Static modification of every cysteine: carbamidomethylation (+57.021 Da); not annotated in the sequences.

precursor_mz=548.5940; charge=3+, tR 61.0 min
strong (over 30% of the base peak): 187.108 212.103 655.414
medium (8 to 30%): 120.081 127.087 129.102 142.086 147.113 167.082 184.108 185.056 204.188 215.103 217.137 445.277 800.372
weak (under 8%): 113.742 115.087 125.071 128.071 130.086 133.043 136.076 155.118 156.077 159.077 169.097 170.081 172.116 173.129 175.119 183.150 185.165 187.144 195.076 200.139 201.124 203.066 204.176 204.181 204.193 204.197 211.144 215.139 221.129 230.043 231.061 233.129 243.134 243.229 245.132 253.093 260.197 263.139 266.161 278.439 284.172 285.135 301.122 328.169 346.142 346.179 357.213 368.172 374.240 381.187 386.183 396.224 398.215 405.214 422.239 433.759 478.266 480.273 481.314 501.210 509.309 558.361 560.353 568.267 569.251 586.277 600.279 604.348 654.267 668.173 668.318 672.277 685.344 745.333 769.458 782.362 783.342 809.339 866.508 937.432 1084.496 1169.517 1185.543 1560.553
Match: DVMITFHDVGMNHK - almost certain, 99%
Formula: C71H110N20O21S2
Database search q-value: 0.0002
Neutral mass: 1642.760 Da
Fragment ions:
- 147.113: y(1)+
- 284.172: y(2)+
- 398.215: y(3)+
- 586.277: y(5)+
- 685.344: y(6)+
- 800.372: y(7)+
- 937.432: y(8)+
- 1084.496: y(9)+
- 1185.543: y(10)+
- 215.103: b(2)+
- 346.142: b(3)+
- 129.102: y(1)-H2O+
- 130.086: y(1)-NH3+
- 266.161: y(2)-H2O+
- 381.187: y(3)-NH3+
- 569.251: y(5)-NH3+
- 668.318: y(6)-NH3+
- 782.362: y(7)-H2O+
- 783.342: y(7)-NH3+
- 187.108: a(2)+
- 328.169: internal-MIT-H2O
- 346.179: internal-MIT
- 368.172: internal-TFH-H2O
- 386.183: internal-TFH
- 501.210: internal-TFHD
- 120.081: imm F
Likely also present: DDPNPLANLK, charge 2, m/z 548.79; its peaks: b(2)+ 231.061, y(2)+ 260.197, y(3)+ 374.240, y(4)+ 445.277, y(5)+ 558.361, y(6)+ 655.414, y(7)+ 769.458, y(8)+ 866.508

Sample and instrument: Protease used: trypsin. The instrument was Q Exactive.